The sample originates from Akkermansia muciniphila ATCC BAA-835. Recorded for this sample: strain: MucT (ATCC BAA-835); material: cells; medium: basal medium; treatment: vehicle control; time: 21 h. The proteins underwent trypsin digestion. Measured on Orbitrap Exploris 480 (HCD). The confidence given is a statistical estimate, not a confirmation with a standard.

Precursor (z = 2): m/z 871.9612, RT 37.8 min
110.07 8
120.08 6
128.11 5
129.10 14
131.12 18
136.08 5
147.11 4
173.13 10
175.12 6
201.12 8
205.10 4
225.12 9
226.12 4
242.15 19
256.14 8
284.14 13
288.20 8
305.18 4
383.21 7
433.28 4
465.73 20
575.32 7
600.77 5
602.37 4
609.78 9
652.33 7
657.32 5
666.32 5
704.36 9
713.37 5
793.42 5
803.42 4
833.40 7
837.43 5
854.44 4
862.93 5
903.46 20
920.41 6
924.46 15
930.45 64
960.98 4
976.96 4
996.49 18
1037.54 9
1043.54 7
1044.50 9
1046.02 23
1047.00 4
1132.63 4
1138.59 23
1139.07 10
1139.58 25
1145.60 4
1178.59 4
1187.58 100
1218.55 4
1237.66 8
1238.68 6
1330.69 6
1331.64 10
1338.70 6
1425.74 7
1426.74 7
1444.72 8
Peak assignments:
120.08: immonium F
129.10: y1-H2O
147.11: y1
205.10: b2
305.18: y3
433.28: y4
713.37: y13²⁺
837.43: y7
924.46: y8
1037.54: y9
1138.59: y10
1237.66: y11
1338.70: y12
1425.74: y13
1426.74: y13 13C
Putative IDs:
- FGISTVTISSWMKASK (prob. 99%)
Molecular formula: C79H127N19O23S
Calculated mass: 1741.9073 Da
Error: +0.3 ppm
Cleavages seen: 11 of 15
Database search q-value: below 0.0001
Organism: Akkermansia muciniphila
Residues the ladder does not order: F1-G2, S10-M12, A14-S15